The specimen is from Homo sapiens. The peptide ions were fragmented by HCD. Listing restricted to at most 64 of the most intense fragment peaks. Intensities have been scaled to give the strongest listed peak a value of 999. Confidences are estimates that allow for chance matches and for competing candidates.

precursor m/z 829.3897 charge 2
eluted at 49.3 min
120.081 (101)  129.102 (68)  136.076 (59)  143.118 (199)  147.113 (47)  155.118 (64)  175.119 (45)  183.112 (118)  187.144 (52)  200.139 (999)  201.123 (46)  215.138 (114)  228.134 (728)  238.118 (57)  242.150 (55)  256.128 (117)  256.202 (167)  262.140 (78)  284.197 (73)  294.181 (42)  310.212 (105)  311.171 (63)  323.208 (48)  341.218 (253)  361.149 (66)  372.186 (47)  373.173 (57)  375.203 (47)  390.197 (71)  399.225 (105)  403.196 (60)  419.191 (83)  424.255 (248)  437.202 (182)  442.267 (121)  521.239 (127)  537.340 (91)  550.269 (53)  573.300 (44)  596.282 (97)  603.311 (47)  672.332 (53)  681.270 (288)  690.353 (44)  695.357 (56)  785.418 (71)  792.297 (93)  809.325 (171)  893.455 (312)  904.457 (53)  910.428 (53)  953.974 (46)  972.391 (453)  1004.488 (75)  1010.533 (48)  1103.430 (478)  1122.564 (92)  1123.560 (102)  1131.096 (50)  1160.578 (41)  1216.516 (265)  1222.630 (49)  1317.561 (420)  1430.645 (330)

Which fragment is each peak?
* 147.11 = y(1)
* 262.14 = y(2)
* 390.20 = y(3)
* 521.24 = y(4)
* 681.27 = y(5)
* 809.33 = y(6)
* 972.39 = y(7)
* 1103.43 = y(8)
* 1216.52 = y(9)
* 1317.56 = y(10)
* 1430.65 = y(11)
* 228.13 = b(2)
* 341.22 = b(3)
* 442.27 = b(4)
* 129.10 = y(1)-H2O
* 372.19 = y(3)-H2O
* 373.17 = y(3)-NH3
* 792.30 = y(6)-NH3
* 323.21 = b(3)-H2O
* 424.26 = b(4)-H2O
* 537.34 = b(5)-H2O
* 200.14 = a(2)
* 187.14 = int LT-CO
* 215.14 = int LT
* 136.08 = imm. Y

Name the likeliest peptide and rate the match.
NILTLMYQC[+57.0215]MQDK, 99%